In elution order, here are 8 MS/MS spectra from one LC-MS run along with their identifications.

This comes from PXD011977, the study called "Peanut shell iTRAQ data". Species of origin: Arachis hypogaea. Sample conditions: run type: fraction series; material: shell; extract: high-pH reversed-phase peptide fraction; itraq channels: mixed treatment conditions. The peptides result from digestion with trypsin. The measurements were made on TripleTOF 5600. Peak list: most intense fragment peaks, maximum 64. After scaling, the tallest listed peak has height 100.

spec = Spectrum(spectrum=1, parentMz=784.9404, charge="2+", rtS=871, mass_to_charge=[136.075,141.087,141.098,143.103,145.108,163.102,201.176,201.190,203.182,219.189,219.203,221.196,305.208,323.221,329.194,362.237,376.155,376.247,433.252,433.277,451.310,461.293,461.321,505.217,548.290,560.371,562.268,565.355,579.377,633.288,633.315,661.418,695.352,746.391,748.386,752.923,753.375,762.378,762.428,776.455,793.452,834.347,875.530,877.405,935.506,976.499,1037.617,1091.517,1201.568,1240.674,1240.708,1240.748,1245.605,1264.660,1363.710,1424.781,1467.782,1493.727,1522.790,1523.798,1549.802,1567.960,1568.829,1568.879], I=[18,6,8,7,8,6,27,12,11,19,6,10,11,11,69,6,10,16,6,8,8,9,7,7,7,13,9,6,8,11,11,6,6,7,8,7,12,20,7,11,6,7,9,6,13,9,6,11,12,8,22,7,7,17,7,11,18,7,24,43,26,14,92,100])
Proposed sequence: [iTRAQ8plex]-GVVTDVIHDPGR, 90%
Labelled peaks: {"329.194": "y3", "362.237": "b1", "560.371": "b3", "661.418": "b4", "776.455": "b5", "875.530": "b6", "1240.674": "b9", "1568.879": "parent"}

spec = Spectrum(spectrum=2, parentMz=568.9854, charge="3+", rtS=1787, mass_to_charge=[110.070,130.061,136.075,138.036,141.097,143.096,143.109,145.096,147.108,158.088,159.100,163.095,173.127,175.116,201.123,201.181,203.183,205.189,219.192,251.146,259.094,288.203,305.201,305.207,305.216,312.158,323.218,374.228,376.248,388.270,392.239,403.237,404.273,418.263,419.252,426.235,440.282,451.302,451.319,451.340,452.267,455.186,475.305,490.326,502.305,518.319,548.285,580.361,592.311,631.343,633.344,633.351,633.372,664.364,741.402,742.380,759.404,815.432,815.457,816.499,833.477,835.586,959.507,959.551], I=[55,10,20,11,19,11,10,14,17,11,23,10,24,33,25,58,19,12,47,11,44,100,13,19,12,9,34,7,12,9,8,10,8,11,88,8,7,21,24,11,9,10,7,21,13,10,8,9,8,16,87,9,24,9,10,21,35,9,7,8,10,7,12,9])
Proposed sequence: [iTRAQ8plex]-NVDISIQEVDLR, 99%
Labelled peaks: {"175.116": "y1", "288.203": "y2", "403.237": "y3", "419.252": "b1", "490.326": "a2", "502.305": "y4", "518.319": "b2", "631.343": "y5", "633.351": "b3", "741.402": "y6-H2O", "742.380": "y6-NH3", "759.404": "y6", "815.457": "b5-H2O", "833.477": "b5", "959.507": "y8"}

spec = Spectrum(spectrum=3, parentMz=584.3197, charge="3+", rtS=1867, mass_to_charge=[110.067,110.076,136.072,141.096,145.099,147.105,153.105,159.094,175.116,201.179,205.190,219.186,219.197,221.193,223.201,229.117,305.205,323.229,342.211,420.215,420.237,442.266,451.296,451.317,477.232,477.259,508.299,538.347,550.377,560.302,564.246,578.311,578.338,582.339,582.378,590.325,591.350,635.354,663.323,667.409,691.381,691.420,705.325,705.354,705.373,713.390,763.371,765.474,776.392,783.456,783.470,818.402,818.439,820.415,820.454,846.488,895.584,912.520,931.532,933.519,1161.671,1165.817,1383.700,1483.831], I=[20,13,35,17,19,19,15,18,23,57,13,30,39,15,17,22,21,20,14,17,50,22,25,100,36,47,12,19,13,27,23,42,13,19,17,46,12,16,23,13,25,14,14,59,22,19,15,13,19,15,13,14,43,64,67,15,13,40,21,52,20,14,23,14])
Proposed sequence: [iTRAQ8plex]-DGTIEIIDIGSGTR, 99%
Labelled peaks: {"175.116": "y1", "420.215": "y4", "420.237": "b1", "477.232": "y5", "477.259": "b2", "560.302": "b3-H2O", "578.311": "b3", "590.325": "y6", "691.381": "b4", "705.354": "y7", "818.439": "y8", "931.532": "y9", "933.519": "b6"}

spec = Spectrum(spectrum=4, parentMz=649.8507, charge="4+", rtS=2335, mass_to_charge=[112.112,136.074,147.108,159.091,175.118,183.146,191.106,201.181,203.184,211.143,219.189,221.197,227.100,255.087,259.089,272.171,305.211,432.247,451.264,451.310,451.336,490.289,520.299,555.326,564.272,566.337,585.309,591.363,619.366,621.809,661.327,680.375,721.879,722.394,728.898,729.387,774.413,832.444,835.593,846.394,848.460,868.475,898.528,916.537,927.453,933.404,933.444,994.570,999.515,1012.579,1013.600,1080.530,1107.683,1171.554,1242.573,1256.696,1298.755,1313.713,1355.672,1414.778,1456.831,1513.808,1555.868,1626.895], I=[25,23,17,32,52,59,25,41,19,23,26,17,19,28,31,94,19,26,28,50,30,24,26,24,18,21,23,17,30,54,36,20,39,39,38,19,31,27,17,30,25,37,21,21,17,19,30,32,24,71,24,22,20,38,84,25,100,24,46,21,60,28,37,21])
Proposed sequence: [iTRAQ8plex]-K[iTRAQ8plex]VSWMTDVAASINPTDPR, 90%
Labelled peaks: {"159.091": "immonium W", "175.118": "y1", "272.171": "y2", "305.211": "tag ion", "585.309": "y5", "728.898": "b7²⁺", "1456.831": "b7", "1555.868": "b8", "1626.895": "b9"}
Likely co-fragmented peptide: [iTRAQ8plex]-ARPPTANPFGEAFSGPEMWAR/4 at m/z 649.08, with y7 846.394, b7 1012.579, b9 1256.696, b10 1313.713, b12 1513.808

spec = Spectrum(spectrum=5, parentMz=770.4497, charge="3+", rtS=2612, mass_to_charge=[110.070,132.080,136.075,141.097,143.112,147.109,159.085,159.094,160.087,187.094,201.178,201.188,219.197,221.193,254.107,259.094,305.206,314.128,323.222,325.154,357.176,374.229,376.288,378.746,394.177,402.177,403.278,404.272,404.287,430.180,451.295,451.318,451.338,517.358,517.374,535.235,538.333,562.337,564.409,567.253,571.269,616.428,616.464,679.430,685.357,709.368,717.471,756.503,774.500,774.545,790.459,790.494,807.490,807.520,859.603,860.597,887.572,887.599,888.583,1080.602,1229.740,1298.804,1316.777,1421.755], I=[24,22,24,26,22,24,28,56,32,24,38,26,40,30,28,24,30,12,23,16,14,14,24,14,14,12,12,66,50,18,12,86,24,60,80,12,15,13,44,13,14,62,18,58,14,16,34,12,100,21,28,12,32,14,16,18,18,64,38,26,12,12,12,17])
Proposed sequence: [iTRAQ8plex]-VLVTGLPSSASWQDLK[iTRAQ8plex], 99%
Labelled peaks: {"159.094": "immonium W", "357.176": "int QDL", "376.288": "a1", "402.177": "int SWQ", "404.287": "b1", "451.318": "y1", "517.358": "b2", "564.409": "y2", "616.428": "b3", "679.430": "y3", "717.471": "b4", "756.503": "b5-H2O", "774.500": "b5", "790.459": "y4-NH3", "807.490": "y4", "887.599": "b6", "1080.602": "y6", "1229.740": "b10", "1316.777": "b11"}

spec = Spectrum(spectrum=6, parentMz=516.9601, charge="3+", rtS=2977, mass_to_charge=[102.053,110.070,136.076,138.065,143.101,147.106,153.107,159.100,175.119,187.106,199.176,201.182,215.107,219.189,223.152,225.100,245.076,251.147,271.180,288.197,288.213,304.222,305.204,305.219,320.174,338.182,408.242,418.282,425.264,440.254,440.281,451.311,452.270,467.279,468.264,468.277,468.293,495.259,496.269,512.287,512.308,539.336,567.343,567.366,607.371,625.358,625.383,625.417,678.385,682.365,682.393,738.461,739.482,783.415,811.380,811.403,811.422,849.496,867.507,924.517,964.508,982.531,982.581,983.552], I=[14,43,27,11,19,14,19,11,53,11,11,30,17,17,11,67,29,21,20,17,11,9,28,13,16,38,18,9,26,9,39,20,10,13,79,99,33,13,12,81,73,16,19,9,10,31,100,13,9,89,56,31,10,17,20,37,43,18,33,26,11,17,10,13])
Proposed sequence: [iTRAQ8plex]-YVDELLSHLR, 99%
Labelled peaks: {"110.070": "immonium H", "136.076": "immonium Y", "175.119": "y1", "225.100": "int SH", "245.076": "int DE", "271.180": "y2-NH3", "320.174": "int LSH-H2O", "338.182": "int LSH", "408.242": "y3-NH3", "425.264": "y3", "440.281": "a1", "468.277": "b1", "495.259": "y4-NH3", "512.287": "y4", "567.343": "b2", "607.371": "y5-H2O", "625.383": "y5", "682.365": "b3", "738.461": "y6", "811.422": "b4", "849.496": "y7-H2O", "867.507": "y7", "964.508": "y8-H2O", "982.531": "y8"}

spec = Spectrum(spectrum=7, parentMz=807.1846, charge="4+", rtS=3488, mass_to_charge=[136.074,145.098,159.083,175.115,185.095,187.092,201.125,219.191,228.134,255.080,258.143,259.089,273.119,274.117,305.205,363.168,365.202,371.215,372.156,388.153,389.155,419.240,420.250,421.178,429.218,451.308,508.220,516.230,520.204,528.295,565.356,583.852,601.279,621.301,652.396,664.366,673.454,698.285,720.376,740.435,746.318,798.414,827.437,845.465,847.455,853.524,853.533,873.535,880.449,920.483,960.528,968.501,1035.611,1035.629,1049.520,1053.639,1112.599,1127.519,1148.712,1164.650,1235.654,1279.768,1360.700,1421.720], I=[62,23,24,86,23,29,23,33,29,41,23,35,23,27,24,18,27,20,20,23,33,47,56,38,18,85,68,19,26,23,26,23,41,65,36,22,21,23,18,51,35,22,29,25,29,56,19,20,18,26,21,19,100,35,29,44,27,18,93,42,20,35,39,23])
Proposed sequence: [iTRAQ8plex]-HLANILSLLAEPVEGEGEESLVLSMDR, 90%
Labelled peaks: {"273.119": "y2-NH3", "421.178": "y3", "508.220": "y4", "583.852": "b8²⁺", "621.301": "y5", "720.376": "y6", "740.435": "b4", "853.524": "b5", "920.483": "y8", "1035.629": "b7-H2O", "1049.520": "y9", "1053.639": "b7", "1148.712": "b8-H2O"}

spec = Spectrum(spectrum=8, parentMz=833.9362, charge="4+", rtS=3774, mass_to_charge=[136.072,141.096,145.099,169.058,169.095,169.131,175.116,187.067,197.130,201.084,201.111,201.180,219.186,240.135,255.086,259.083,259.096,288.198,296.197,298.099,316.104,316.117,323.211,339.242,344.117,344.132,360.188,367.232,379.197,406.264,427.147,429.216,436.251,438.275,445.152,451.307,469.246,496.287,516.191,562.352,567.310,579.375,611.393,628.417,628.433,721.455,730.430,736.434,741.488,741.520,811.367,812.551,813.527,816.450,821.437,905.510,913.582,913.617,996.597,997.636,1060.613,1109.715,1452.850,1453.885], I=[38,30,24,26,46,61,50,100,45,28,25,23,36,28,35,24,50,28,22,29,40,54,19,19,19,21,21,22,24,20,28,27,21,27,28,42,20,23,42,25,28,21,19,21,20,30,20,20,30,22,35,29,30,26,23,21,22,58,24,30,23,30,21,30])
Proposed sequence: [Acetyl]-SGEEAPVVAAEPVAPAIGEPMDIM[Oxidation]TALQLVLR, 85%
Labelled peaks: {"169.058": "b2-H2O", "175.116": "y1", "187.067": "b2", "240.135": "int APA", "288.198": "y2", "296.197": "int PVV", "298.099": "b3-H2O", "316.117": "b3", "367.232": "int APVV", "427.147": "b4-H2O", "436.251": "int PVAPA", "445.152": "b4", "516.191": "b5", "567.310": "int PVVAAE", "611.393": "y5-NH3", "628.417": "y5", "741.488": "y6", "811.367": "b8", "812.551": "y7", "913.582": "y8", "1060.613": "y9"}